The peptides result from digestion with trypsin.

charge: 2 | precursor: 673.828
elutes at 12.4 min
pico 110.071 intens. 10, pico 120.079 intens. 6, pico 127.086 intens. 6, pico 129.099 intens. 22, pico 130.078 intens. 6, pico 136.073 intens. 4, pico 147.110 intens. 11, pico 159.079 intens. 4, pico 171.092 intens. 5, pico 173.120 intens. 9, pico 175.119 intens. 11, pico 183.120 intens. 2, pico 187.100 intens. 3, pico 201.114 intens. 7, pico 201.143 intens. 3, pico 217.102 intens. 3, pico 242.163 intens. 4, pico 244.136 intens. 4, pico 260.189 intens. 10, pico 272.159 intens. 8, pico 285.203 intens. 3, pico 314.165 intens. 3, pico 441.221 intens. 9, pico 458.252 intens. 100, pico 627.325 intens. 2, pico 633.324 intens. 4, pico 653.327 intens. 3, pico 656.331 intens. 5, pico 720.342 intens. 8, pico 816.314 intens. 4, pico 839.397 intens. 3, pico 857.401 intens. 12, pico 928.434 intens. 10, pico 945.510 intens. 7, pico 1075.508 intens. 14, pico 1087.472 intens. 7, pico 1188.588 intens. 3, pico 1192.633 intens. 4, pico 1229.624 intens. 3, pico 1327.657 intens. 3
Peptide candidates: {"SAIFAHSEEDLK": 0.90}
Modified residues: none | Calculated monoisotopic mass: 1345.6514 Da | Matched intensity: 29% | Bonds covered: 7 of 11 | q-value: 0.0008 | Order taken from the database: S1-A2, S7-D10
Fragment annotation: 110.071: imm. H | 120.079: imm. F | 147.110: y1 | 159.079: b2 | 272.159: b3 | 314.165: b6 2+ | 627.325: b6 | 720.342: y6 | 839.397: y7-H2O | 857.401: y7 | 928.434: y8 | 1075.508: y9 | 1087.472: b10 | 1188.588: y10